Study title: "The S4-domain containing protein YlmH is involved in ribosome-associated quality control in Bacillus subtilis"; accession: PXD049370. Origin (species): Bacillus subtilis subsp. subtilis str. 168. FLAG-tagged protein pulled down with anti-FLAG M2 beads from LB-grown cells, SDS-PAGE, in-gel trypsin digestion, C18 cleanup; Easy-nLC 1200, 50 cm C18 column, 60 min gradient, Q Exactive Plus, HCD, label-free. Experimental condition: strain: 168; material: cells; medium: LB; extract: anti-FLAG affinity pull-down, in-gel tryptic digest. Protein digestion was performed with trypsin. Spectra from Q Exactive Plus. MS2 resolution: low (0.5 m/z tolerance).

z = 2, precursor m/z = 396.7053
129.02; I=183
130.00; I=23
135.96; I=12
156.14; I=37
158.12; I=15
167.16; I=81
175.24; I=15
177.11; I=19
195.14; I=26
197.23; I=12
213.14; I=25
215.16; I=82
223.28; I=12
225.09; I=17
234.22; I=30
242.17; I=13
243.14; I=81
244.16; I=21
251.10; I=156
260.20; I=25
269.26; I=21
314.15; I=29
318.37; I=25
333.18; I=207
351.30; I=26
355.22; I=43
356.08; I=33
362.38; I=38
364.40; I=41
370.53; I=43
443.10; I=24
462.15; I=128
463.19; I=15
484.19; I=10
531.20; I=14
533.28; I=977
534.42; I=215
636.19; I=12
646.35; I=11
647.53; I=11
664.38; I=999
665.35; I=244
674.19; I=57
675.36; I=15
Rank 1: KMAEASR (firm, 99%)
Chemical formula: C31H57N11O11S
Matched intensity: 71%
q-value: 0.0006
Protein: Cryptic catabolic NAD-specific glutamate dehydrogenase GudB (gudB, P50735)
Position in protein: 416-422
Neutral mass: 791.396 Da
Order not shown by the fragments: A5-R7
Matched peaks: 243.14 [b2-NH3], 260.20 [b2], 314.15 [b3-NH3], 333.18 [y3], 443.10 [b4-NH3], 462.15 [y4], 463.19 [y4 M+1], 533.28 [y5], 534.42 [y5 M+1], 664.38 [y6], 665.35 [y6 M+1]